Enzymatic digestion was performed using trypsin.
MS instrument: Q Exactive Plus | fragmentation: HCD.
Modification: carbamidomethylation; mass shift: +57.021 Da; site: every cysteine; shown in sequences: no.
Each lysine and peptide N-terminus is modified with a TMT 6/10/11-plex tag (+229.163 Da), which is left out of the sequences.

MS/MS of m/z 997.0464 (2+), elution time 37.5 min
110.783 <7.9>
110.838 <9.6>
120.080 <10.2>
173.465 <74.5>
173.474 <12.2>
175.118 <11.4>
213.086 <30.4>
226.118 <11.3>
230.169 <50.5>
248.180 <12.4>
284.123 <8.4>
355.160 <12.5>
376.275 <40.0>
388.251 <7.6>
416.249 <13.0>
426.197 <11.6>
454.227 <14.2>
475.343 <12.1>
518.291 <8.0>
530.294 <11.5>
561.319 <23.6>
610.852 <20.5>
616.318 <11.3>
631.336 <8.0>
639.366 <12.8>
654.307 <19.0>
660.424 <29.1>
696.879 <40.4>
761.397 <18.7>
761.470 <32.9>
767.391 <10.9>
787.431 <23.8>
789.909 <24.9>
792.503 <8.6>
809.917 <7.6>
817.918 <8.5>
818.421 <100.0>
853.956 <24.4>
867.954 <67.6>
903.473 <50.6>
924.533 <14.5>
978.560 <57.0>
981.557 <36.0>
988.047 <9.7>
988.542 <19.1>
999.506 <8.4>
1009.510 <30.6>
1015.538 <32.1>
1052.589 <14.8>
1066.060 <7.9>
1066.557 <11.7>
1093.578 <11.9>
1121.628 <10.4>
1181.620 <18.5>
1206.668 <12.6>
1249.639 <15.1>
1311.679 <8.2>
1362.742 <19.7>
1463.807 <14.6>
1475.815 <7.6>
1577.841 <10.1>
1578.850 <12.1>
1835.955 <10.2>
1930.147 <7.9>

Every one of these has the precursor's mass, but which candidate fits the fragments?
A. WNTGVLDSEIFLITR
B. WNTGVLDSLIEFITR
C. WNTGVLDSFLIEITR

C: WNTGVLDSFLIEITR.

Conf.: confident
Peak assignments: y1 +R (175.118), y4 +EIT (518.291), y8 (978.560), y9 +D (1093.578), y10 +L (1206.668), y13 +TGV (1463.807), y14 +N (1577.841), b1 +W (416.249), b2 +N (530.294), b3 +T (631.336), b5 +GV (787.431), b7 +LD (1015.538), b9 +SF (1249.639), b11 +LI (1475.815), a1 (388.251), prec-H2O++ (988.047), prec-NH3++ (988.542), imm F (120.080), cleaved tag (230.169), y14 isotope (1578.850)